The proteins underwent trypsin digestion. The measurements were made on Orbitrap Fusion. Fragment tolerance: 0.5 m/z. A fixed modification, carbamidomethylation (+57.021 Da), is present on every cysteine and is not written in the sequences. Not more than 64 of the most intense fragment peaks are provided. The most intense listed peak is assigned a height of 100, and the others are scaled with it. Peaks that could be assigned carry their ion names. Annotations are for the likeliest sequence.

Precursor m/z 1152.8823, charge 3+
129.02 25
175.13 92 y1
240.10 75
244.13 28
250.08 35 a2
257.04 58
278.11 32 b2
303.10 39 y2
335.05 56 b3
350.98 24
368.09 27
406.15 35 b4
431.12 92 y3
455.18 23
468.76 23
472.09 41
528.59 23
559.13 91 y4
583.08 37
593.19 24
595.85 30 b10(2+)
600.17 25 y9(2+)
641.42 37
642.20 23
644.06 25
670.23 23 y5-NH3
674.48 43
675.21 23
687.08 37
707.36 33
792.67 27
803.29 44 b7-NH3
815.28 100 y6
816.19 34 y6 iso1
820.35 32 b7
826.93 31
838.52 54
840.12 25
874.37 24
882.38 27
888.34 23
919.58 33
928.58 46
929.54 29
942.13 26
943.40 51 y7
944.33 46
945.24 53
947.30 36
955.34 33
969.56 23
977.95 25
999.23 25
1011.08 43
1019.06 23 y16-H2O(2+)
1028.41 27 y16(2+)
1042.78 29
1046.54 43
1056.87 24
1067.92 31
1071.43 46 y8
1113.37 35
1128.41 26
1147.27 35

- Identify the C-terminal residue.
  R, arginine.

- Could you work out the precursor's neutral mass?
  The m/z less the proton mass (1.00728), all multiplied by 3, is 3455.625 Da.

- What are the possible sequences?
  1) NYGAWDLQNQVLQQQQQQSQQQQQQQQR (99%)